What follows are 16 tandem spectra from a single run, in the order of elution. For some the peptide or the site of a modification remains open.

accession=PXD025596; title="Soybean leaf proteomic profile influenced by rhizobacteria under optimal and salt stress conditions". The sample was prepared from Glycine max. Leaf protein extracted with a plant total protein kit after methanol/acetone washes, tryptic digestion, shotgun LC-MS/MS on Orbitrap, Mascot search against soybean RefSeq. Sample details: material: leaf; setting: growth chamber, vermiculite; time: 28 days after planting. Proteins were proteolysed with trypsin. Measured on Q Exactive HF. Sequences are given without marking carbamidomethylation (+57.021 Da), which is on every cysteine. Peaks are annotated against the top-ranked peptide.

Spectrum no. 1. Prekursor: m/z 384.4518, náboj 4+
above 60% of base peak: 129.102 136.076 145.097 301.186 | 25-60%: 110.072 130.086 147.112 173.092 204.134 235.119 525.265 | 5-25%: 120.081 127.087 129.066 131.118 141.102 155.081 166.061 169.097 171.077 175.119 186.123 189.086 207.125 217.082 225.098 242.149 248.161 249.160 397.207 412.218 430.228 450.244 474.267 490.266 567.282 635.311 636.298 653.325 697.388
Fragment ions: 147.112 (y1 +K), 204.134 (y2 +G), 301.186 (y3 +P), 430.228 (y4 +E), 697.388 (y7 +PAV), 173.092 (b2 +TA), 129.102 (y1-H2O), 130.086 (y1-NH3), 186.123 (y2-H2O), 412.218 (y4-H2O), 155.081 (b2-H2O), 145.097 (a2), 141.102 (internal-PA-CO), 169.097 (internal-PA), 189.086 (internal-TD-CO), 207.125 (internal-PH-CO), 217.082 (internal-TD), 225.098 (internal-HS), 235.119 (internal-PH), 397.207 (internal-PAVE), 450.244 (internal-PHSK), 110.072 (H immonium)
What it could be:
* TATDPHSKPAVEPGK (confidence 90%)

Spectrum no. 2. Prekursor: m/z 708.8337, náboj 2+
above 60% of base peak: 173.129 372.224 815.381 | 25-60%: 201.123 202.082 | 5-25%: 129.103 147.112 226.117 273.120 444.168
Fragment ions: 147.112 (y1 +K), 372.224 (y3 +PQ), 815.381 (y8), 201.123 (b2 +TV), 129.103 (y1-H2O), 173.129 (a2), 202.082 (internal-SN), 226.117 (internal-PQ), 273.120 (internal-SNA)
What it could be:
* TVSNAEPSGSDPQK (confidence 90%)

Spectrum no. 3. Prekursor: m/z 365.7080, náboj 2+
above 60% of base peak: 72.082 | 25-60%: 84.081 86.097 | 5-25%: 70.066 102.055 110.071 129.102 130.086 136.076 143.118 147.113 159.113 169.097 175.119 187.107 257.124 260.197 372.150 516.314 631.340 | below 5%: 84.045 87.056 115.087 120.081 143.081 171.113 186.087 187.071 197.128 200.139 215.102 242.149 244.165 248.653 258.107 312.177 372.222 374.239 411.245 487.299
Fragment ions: 147.113 (y1 +K), 260.197 (y2 +I), 374.239 (y3 +N), 516.314 (y5 +AA), 631.340 (y6 +D), 215.102 (b2 +VD), 129.102 (y1-H2O), 130.086 (y1-NH3), 187.107 (a2), 115.087 (internal-AA-CO), 143.081 (internal-AA), 186.087 (internal-AN), 187.071 (internal-DA), 257.124 (internal-AAN), 258.107 (internal-DAA), 372.150 (internal-DAAN), 72.082 (V immonium), 84.081 (K-NH3 immonium), 86.097 (L/I immonium), 87.056 (N immonium)
What it could be:
* VDAANIK (confidence 95%)

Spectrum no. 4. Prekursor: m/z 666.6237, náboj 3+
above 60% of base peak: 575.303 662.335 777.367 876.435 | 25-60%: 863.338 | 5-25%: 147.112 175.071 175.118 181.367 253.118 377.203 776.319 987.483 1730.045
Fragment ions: 147.112 (y1 +K), 377.203 (y3 +TE), 575.303 (y5 +PT), 662.335 (y6 +S), 777.367 (y7 +D), 876.435 (y8 +V), 175.071 (b2 +SS), 863.338 (b9)
What it could be:
* SSGEKDGDSMQVDSPTTEK (confidence 99%)

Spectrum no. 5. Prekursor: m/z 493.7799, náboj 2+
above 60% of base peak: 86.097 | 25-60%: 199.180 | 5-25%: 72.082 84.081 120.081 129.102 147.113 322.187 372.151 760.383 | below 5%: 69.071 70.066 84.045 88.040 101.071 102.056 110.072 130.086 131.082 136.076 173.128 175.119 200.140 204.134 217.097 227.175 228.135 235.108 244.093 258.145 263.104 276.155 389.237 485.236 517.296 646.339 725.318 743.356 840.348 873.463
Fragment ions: 147.113 (y1 +K), 276.155 (y2 +E), 389.237 (y3 +L), 517.296 (y4 +Q), 646.339 (y5 +E), 760.383 (y6 +N), 873.463 (y7 +I), 227.175 (b2 +II), 129.102 (y1-H2O), 130.086 (y1-NH3), 258.145 (y2-H2O), 743.356 (y6-NH3), 199.180 (a2), 200.140 (internal-IN-CO), 228.135 (internal-IN), 244.093 (internal-NE), 372.151 (internal-NEQ), 485.236 (internal-INEQ), 84.045 (E-H2O immonium), 84.081 (K-NH3 immonium), 86.097 (L/I immonium), 101.071 (Q immonium), 102.056 (E immonium)
What it could be:
* IINEQLEK (confidence 99%)

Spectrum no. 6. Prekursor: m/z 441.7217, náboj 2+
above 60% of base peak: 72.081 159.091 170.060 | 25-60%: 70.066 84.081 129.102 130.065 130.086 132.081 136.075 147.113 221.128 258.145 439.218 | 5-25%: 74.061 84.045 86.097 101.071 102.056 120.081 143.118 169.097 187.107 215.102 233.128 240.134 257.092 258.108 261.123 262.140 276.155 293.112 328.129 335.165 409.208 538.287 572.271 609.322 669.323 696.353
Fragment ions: 147.113 (y1 +K), 276.155 (y2 +E), 439.218 (y3 +Y), 538.287 (y4 +V), 609.322 (y5 +A), 696.353 (y6 +S), 129.102 (y1-H2O), 130.086 (y1-NH3), 258.145 (y2-H2O), 293.112 (internal-YE), 72.081 (V immonium), 84.045 (E-H2O immonium), 84.081 (K-NH3 immonium), 102.056 (E immonium), 136.075 (Y immonium), 159.091 (W immonium)
What it could be:
* WSAVYEK (confidence 99%)

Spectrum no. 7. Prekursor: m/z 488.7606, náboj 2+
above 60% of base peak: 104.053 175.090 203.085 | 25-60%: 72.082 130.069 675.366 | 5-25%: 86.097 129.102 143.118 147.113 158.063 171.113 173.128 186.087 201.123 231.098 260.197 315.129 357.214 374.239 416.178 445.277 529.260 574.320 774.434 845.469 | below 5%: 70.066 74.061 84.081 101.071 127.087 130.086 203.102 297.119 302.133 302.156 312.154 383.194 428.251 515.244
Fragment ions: 147.113 (y1 +K), 260.197 (y2 +L), 374.239 (y3 +N), 445.277 (y4 +A), 574.320 (y5 +E), 675.366 (y6 +T), 774.434 (y7 +V), 845.469 (y8 +A), 203.085 (b2 +MA), 302.156 (b3 +V), 129.102 (y1-H2O), 130.086 (y1-NH3), 357.214 (y3-NH3), 428.251 (y4-NH3), 175.090 (a2), 143.118 (internal-AV-CO), 171.113 (internal-AV), 173.128 (internal-VT-CO), 186.087 (internal-AN), 201.123 (internal-VT), 203.102 (internal-TE-CO), 231.098 (internal-TE), 297.119 (internal-EAN-H2O), 302.133 (internal-TEA), 315.129 (internal-EAN), 416.178 (internal-TEAN), 72.082 (V immonium), 74.061 (T immonium), 84.081 (K-NH3 immonium), 86.097 (L/I immonium), 104.053 (M immonium)
What it could be:
* MAVTEANLK (confidence 99%)

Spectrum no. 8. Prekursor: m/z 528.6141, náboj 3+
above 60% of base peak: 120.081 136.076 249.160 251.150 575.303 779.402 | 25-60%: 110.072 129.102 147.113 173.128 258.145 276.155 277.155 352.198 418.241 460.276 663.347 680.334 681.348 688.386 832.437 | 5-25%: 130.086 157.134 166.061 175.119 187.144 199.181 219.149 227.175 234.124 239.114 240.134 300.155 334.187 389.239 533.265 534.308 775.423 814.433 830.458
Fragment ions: 147.113 (y1 +K), 276.155 (y2 +E), 389.239 (y3 +L), 460.276 (y4 +A), 575.303 (y5 +D), 688.386 (y6 +L), 775.423 (y7 +S), 832.437 (y8 +G), 251.150 (b2 +IH), 352.198 (b3 +T), 129.102 (y1-H2O), 130.086 (y1-NH3), 258.145 (y2-H2O), 814.433 (y8-H2O), 334.187 (b3-H2O), 534.308 (b5-H2O), 663.347 (b6-H2O), 239.114 (internal-HT), 300.155 (internal-LDA), 110.072 (H immonium)
What it could be:
* IHTISEAGSLDALEK (confidence 99%)

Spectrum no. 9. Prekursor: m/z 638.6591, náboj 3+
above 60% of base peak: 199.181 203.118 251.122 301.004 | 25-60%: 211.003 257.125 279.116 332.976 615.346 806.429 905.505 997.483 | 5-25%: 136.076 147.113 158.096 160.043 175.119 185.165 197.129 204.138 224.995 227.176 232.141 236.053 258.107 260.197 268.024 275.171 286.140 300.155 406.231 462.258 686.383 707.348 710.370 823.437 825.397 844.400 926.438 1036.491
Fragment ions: 147.113 (y1 +K), 275.171 (y3 +AG), 615.346 (y7), 686.383 (y8 +A), 823.437 (y9 +H), 844.400 (y17(2+)), 227.176 (b2 +II), 710.370 (b7-H2O), 825.397 (b8-H2O), 199.181 (a2), 286.140 (internal-IDG), 300.155 (internal-GLE)
What it could be:
* IIDGLESDFTHAPSGVAGK (confidence 90%)

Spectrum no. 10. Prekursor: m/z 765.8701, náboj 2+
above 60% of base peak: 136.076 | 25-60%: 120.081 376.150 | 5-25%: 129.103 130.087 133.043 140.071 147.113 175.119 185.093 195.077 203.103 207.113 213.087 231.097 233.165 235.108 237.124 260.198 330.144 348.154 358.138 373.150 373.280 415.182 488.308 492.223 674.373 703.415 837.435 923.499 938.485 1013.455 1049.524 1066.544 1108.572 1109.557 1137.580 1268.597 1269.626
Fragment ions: 147.113 (y1 +K), 260.198 (y2 +L), 373.280 (y3 +L), 488.308 (y4 +D), 674.373 (y6 +GE), 837.435 (y7 +Y), 938.485 (y8 +T), 1066.544 (y9 +Q), 1137.580 (y10 +A), 231.097 (b2 +ET), 129.103 (y1-H2O), 130.087 (y1-NH3), 1049.524 (y9-NH3), 213.087 (b2-H2O), 376.150 (b3-H2O), 203.103 (a2), 207.113 (internal-YA-CO), 235.108 (internal-YA), 415.182 (internal-GEDL), 136.076 (Y immonium)
What it could be:
* ETYAQTYGEDLLK (confidence 99%)

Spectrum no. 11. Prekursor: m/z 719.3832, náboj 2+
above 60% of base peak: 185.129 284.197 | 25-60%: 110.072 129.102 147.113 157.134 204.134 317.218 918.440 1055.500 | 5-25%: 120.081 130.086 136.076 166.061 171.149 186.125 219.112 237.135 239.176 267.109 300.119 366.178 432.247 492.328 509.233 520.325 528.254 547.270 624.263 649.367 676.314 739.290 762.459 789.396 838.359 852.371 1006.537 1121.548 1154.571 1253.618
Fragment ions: 147.113 (y1 +K), 204.134 (y2 +G), 317.218 (y3 +L), 432.247 (y4 +D), 547.270 (y5 +D), 676.314 (y6 +E), 789.396 (y7 +L), 918.440 (y8 +E), 1055.500 (y9 +H), 528.254 (y9(2+)), 1154.571 (y10 +V), 185.129 (b2 +AL), 284.197 (b3 +V), 520.325 (b5 +VH), 649.367 (b6 +E), 1121.548 (b10), 129.102 (y1-H2O), 130.086 (y1-NH3), 186.125 (y2-H2O), 157.134 (a2), 492.328 (a5), 237.135 (internal-VH), 267.109 (internal-HE), 366.178 (internal-VHE), 509.233 (internal-HELE), 110.072 (H immonium)
What it could be:
* ALVVHELEDDLGK (confidence 99%)

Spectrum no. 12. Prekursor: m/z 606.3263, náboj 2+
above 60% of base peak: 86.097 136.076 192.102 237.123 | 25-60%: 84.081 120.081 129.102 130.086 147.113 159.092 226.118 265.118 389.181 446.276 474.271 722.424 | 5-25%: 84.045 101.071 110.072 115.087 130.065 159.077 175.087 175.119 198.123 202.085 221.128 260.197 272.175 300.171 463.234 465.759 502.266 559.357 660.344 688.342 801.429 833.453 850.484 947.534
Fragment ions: 147.113 (y1 +K), 260.197 (y2 +L), 446.276 (y3 +W), 559.357 (y4 +I), 722.424 (y5 +Y), 850.484 (y6 +Q), 947.534 (y7 +P), 474.271 (y7(2+)), 265.118 (b2 +YT), 129.102 (y1-H2O), 130.086 (y1-NH3), 833.453 (y6-NH3), 465.759 (y7-NH3(2+)), 237.123 (a2), 198.123 (internal-PQ-CO), 226.118 (internal-PQ), 272.175 (internal-IW-CO), 300.171 (internal-IW), 389.181 (internal-PQY), 463.234 (internal-YIW), 502.266 (internal-PQYI), 688.342 (internal-PQYIW), 801.429 (internal-PQYIWL), 84.045 (Q-NH3 immonium), 84.081 (K-NH3 immonium), 86.097 (L/I immonium), 101.071 (Q immonium), 136.076 (Y immonium), 159.092 (W immonium)
What it could be:
* YTPQYIWLK (confidence 99%)

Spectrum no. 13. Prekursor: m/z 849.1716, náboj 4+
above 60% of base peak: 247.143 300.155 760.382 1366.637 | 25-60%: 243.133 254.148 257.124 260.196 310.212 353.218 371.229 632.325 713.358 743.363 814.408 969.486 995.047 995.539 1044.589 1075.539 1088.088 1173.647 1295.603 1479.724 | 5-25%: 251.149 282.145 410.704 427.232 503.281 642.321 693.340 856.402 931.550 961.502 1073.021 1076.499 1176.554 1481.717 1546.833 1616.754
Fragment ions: 260.196 (y2 +LK), 503.281 (y4 +QD), 632.325 (y5 +E), 760.382 (y6 +Q), 1075.539 (y9 +DTV), 1295.603 (y11 +GY), 1366.637 (y12 +A), 1479.724 (y13 +L), 247.143 (b2 +FV), 743.363 (y6-NH3), 371.229 (internal-VLSA)
What it could be:
* FVLSAGHGCM(ox)LQYALLHLAGYDTVQEQDLK (confidence 90%)

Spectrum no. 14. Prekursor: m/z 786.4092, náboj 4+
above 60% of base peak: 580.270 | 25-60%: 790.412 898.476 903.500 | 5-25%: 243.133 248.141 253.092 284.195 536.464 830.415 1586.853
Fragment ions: 898.476 (y8), 253.092 (b2 +HD), 580.270 (b5 +VVE), 790.412 (b7 +PL), 903.500 (b8 +L), 243.133 (internal-LE)
What it could be:
* HDVVEPLLLEVDQIYHLACPASPVHYK (confidence 55%)
* HDVVEPILLEVDQIYHLACPASPVHYK (confidence 5%)
* something else (confidence 40%)

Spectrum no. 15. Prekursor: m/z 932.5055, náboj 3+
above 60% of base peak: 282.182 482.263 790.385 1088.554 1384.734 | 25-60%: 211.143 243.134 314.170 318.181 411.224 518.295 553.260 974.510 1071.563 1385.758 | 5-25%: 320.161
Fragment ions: 790.385 (y7), 974.510 (y9 +AI), 1384.734 (y13), 318.181 (b3 +LGF), 518.295 (b5 +LS), 1088.554 (b11), 211.143 (internal-PI), 243.134 (internal-LE), 282.182 (internal-IPA), 314.170 (internal-ALE), 411.224 (internal-PALE), 482.263 (internal-PALEA)
What it could be:
* LGFLSPGTDVTPIIPALEAIWQNSAGK (confidence 60%)
* something else (confidence 40%)

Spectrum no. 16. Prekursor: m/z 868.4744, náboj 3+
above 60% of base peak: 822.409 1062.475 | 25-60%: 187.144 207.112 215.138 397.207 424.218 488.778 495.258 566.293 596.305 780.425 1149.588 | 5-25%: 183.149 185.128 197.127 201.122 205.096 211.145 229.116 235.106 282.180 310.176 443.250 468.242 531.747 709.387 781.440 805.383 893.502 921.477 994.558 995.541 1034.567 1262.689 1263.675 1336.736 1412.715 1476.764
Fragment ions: 310.176 (y2 +YK), 424.218 (y3 +N), 495.258 (y4 +A), 566.293 (y5 +A), 822.409 (y7 +QQ), 921.477 (y8 +V), 1034.567 (y9 +L), 1149.588 (y10 +D), 235.106 (b2 +AY), 805.383 (y7-NH3), 207.112 (a2), 282.180 (internal-PLA), 397.207 (internal-PLAD), 443.250 (internal-TILD), 468.242 (internal-PLADA), 596.305 (internal-PLADAQ)
What it could be:
* AYPLADAQLAITILDLVQQAANYK (confidence 90%)